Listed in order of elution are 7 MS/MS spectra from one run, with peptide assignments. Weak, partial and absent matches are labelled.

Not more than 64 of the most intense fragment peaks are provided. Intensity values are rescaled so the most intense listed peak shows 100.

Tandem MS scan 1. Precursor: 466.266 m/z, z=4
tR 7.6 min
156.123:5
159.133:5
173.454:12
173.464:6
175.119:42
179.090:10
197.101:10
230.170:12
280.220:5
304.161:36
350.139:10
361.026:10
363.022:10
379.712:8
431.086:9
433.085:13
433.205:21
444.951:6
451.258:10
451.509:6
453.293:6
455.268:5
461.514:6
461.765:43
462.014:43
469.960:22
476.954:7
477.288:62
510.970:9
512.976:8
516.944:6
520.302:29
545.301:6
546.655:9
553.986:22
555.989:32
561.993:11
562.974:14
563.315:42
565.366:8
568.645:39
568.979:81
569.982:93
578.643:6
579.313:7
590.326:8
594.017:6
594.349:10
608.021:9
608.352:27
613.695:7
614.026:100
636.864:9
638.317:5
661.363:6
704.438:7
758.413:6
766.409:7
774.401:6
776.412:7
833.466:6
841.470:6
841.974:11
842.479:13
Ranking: no confident match

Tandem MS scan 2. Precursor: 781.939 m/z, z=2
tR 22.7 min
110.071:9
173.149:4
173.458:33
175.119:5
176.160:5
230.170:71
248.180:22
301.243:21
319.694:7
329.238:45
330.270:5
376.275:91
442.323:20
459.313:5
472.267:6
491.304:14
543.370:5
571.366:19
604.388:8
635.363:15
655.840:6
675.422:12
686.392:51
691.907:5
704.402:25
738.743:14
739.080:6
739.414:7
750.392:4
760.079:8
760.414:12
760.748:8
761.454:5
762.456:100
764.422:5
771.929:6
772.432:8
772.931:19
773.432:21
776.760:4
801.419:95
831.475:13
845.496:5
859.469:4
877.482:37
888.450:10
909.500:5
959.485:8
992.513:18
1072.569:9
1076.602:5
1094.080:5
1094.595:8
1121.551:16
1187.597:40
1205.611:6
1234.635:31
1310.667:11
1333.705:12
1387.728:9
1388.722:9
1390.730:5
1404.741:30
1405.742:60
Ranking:
- (tmt)-VLEDN(deam)SALDK(tmt) | almost certain
Theoretical neutral mass: 1561.8605 Da; Protein: Dipeptidyl peptidase 4 (DPP4, P27487)
Explained peaks:
110.071:9 (?)
173.149:4 (?)
173.458:33 (?)
175.119:5 (?)
176.160:5 (?)
230.170:71 (whole tag)
248.180:22 (?)
301.243:21 (a(1))
319.694:7 (?)
329.238:45 (b(1))
330.270:5 (?)
376.275:91 (y(1))
442.323:20 (b(2))
459.313:5 (?)
472.267:6 (?)
491.304:14 (y(2))
543.370:5 (a(3))
571.366:19 (b(3))
604.388:8 (y(3))
635.363:15 (?)
655.840:6 (?)
675.422:12 (y(4))
686.392:51 (b(4))
691.907:5 (?)
704.402:25 (?)
738.743:14 (?)
739.080:6 (?)
739.414:7 (?)
750.392:4 (?)
760.079:8 (?)
760.414:12 (?)
760.748:8 (?)
761.454:5 (?)
762.456:100 (y(5))
764.422:5 (?)
771.929:6 (?)
772.432:8 (?)
772.931:19 (precursor-H2O++)
773.432:21 (precursor-H2O++ M+1)
776.760:4 (?)
801.419:95 (b(5))
831.475:13 (?)
845.496:5 (?)
859.469:4 (y(6)-H2O)
877.482:37 (y(6))
888.450:10 (b(6))
909.500:5 (?)
959.485:8 (b(7))
992.513:18 (y(7))
1072.569:9 (b(8))
1076.602:5 (?)
1094.080:5 (?)
1094.595:8 (?)
1121.551:16 (y(8))
1187.597:40 (b(9))
1205.611:6 (?)
1234.635:31 (y(9))
1310.667:11 (?)
1333.705:12 (?)
1387.728:9 (?)
1388.722:9 (?)
1390.730:5 (?)
1404.741:30 (?)
1405.742:60 (?)

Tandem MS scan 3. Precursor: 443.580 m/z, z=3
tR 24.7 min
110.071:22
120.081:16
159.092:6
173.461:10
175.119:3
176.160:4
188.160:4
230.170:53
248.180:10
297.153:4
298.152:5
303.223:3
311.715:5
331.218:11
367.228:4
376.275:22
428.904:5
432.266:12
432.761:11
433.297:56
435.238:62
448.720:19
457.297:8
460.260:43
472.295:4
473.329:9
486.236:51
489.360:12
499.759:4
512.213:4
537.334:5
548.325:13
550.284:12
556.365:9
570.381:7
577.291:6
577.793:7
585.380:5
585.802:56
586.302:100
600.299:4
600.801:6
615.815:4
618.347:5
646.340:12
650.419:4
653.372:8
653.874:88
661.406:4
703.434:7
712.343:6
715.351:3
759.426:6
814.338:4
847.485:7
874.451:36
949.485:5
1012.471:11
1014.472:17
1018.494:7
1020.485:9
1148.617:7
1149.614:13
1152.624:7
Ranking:
- (tmt)-TEWLDGK(tmt) + a sodium ion in place of a proton (+21.982 Da) (site open) | highly likely
Explained peaks:
110.071:22 (?)
120.081:16 (?)
159.092:6 (immonium W)
173.461:10 (?)
175.119:3 (?)
176.160:4 (?)
188.160:4 (?)
230.170:53 (whole tag)
248.180:10 (?)
297.153:4 (?)
298.152:5 (?)
303.223:3 (a(1))
311.715:5 (?)
331.218:11 (b(1))
367.228:4 (?)
376.275:22 (y(1))
428.904:5 (?)
432.266:12 (a(2))
432.761:11 (?)
433.297:56 (y(2))
435.238:62 (y(5)++)
448.720:19 (?)
457.297:8 (?)
460.260:43 (b(2))
472.295:4 (?)
473.329:9 (?)
486.236:51 (?)
489.360:12 (?)
499.759:4 (y(6)++)
512.213:4 (?)
537.334:5 (?)
548.325:13 (?)
550.284:12 (?)
556.365:9 (?)
570.381:7 (?)
577.291:6 (?)
577.793:7 (?)
585.380:5 (?)
585.802:56 (?)
586.302:100 (?)
600.299:4 (?)
600.801:6 (?)
615.815:4 (?)
618.347:5 (a(3))
646.340:12 (b(3))
650.419:4 (?)
653.372:8 (?)
653.874:88 (?)
661.406:4 (?)
703.434:7 (?)
712.343:6 (?)
715.351:3 (?)
759.426:6 (b(4))
814.338:4 (?)
847.485:7 (?)
874.451:36 (?)
949.485:5 (?)
1012.471:11 (?)
1014.472:17 (?)
1018.494:7 (?)
1020.485:9 (?)
1148.617:7 (?)
1149.614:13 (?)
1152.624:7 (?)

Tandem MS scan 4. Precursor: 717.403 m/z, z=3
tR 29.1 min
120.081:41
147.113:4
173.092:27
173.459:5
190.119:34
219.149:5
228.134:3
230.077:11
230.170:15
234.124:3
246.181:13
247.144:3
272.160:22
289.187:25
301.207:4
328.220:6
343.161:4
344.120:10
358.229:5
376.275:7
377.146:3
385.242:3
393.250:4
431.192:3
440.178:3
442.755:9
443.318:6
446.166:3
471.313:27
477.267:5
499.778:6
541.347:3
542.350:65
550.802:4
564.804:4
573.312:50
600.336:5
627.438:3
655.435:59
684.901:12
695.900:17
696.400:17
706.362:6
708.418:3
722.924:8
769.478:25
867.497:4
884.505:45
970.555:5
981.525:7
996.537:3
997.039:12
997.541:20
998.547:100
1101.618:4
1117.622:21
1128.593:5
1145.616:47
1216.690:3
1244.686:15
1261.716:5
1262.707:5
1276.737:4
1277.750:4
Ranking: none found

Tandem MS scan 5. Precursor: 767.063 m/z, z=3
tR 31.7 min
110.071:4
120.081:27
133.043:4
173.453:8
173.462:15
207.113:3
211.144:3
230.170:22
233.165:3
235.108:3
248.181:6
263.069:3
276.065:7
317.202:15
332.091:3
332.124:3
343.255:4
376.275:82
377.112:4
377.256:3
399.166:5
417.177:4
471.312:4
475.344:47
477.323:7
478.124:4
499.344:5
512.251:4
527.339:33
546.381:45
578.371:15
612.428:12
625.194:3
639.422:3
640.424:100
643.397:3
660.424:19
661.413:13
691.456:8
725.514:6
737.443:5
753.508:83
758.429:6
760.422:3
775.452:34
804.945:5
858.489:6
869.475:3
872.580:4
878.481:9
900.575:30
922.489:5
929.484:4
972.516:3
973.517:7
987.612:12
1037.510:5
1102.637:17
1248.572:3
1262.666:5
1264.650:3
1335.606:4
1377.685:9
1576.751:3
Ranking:
- (tmt)-SPLIIFSDC(cam)DM(ox)N(deam)NAVK(tmt) | more likely than not
- (tmt)-SPLIIFSDC(cam)DM(ox)NN(deam)AVK(tmt) | less likely
Protein: 4-trimethylaminobutyraldehyde dehydrogenase (ALDH9A1, P49189)
Explained peaks (top candidate):
110.071:4 (?)
120.081:27 (immonium F)
133.043:4 (immonium C(cam))
173.453:8 (?)
173.462:15 (?)
207.113:3 (internal-FS-CO)
211.144:3 (internal-PL)
230.170:22 (whole tag)
233.165:3 (?)
235.108:3 (internal-FS)
248.181:6 (?)
263.069:3 (internal-DM(ox))
276.065:7 (internal-DC(cam))
317.202:15 (b(1))
332.091:3 (?)
332.124:3 (?)
343.255:4 (?)
376.275:82 (y(1))
377.112:4 (internal-M(ox)N(deam)N)
377.256:3 (?)
399.166:5 (?)
417.177:4 (?)
471.312:4 (?)
475.344:47 (y(2))
477.323:7 (?)
478.124:4 (internal-SDC(cam)D)
499.344:5 (a(3))
512.251:4 (?)
527.339:33 (b(3))
546.381:45 (y(3))
578.371:15 (?)
612.428:12 (a(4))
625.194:3 (?)
639.422:3 (?)
640.424:100 (b(4))
643.397:3 (y(4)-NH3)
660.424:19 (y(4))
661.413:13 (?)
691.456:8 (?)
725.514:6 (a(5))
737.443:5 (?)
753.508:83 (b(5))
758.429:6 (y(5)-NH3)
760.422:3 (?)
775.452:34 (y(5))
804.945:5 (?)
858.489:6 (y(6)-CH4SO)
869.475:3 (?)
872.580:4 (a(6))
878.481:9 (?)
900.575:30 (b(6))
922.489:5 (y(6))
929.484:4 (?)
972.516:3 (?)
973.517:7 (y(7)-CH4SO)
987.612:12 (b(7))
1037.510:5 (y(7))
1102.637:17 (b(8))
1248.572:3 (y(9)-CH4SO)
1262.666:5 (b(9))
1264.650:3 (?)
1335.606:4 (y(10)-CH4SO)
1377.685:9 (b(10))
1576.751:3 (?)

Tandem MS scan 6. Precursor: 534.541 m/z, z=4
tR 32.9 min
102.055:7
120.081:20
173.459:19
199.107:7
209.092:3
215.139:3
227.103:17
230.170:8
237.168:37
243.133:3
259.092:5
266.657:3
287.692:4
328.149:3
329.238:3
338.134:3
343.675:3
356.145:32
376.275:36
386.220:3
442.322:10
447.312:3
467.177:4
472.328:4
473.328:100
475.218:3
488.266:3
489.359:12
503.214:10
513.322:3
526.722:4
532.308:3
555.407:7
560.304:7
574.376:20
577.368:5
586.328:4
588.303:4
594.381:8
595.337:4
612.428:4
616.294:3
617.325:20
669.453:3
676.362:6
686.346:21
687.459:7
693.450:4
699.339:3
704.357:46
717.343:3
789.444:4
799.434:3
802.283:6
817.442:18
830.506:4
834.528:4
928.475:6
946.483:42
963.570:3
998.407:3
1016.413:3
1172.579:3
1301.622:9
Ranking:
- (tmt)-SGWGSIEPEEFLTPK(tmt) | almost certain
Theoretical neutral mass: 2134.1352 Da; Protein: Prostate-specific antigen (KLK3, P07288)
Explained peaks:
102.055:7 (immonium E)
120.081:20 (immonium F)
173.459:19 (?)
199.107:7 (internal-TP)
209.092:3 (internal-EP-H2O)
215.139:3 (internal-LT)
227.103:17 (internal-EP)
230.170:8 (whole tag)
237.168:37 (y(2)++)
243.133:3 (internal-IE)
259.092:5 (internal-EE)
266.657:3 (?)
287.692:4 (y(3)++)
328.149:3 (?)
329.238:3 (?)
338.134:3 (internal-EPE-H2O)
343.675:3 (?)
356.145:32 (internal-EPE)
376.275:36 (y(1))
386.220:3 (?)
442.322:10 (?)
447.312:3 (?)
467.177:4 (?)
472.328:4 (?)
473.328:100 (y(2))
475.218:3 (?)
488.266:3 (?)
489.359:12 (?)
503.214:10 (internal-PEEF)
513.322:3 (?)
526.722:4 (?)
532.308:3 (a(3))
555.407:7 (?)
560.304:7 (b(3))
574.376:20 (y(3))
577.368:5 (?)
586.328:4 (y(8)-H2O++)
588.303:4 (?)
594.381:8 (?)
595.337:4 (y(8)++)
612.428:4 (?)
616.294:3 (internal-PEEFL)
617.325:20 (b(4))
669.453:3 (y(4)-H2O)
676.362:6 (a(5))
686.346:21 (b(5)-H2O)
687.459:7 (y(4))
693.450:4 (?)
699.339:3 (?)
704.357:46 (b(5))
717.343:3 (internal-PEEFLT)
789.444:4 (a(6))
799.434:3 (b(6)-H2O)
802.283:6 (?)
817.442:18 (b(6))
830.506:4 (?)
834.528:4 (y(5))
928.475:6 (b(7)-H2O)
946.483:42 (b(7))
963.570:3 (y(6))
998.407:3 (?)
1016.413:3 (?)
1172.579:3 (b(9))
1301.622:9 (b(10))

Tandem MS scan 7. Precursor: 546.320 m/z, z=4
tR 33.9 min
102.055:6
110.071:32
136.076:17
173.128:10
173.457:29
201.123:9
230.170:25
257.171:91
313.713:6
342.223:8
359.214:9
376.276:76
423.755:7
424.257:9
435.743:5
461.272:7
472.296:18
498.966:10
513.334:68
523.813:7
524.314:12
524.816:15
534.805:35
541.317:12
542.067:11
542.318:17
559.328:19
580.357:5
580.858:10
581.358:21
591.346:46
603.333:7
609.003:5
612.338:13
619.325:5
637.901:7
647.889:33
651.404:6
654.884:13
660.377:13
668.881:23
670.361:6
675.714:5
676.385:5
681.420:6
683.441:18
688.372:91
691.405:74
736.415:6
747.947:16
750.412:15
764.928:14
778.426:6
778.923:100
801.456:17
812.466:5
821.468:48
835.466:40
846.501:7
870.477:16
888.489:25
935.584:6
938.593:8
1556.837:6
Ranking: unknown

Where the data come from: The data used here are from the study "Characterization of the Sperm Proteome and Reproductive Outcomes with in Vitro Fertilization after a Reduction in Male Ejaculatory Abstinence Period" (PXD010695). Sampled organism(s): Homo sapiens. Experimental condition: material: sperm from semen; clinical group: normal. The peptides come from proteins digested with trypsin. MS2 spectra: HCD, acquired on Orbitrap Fusion.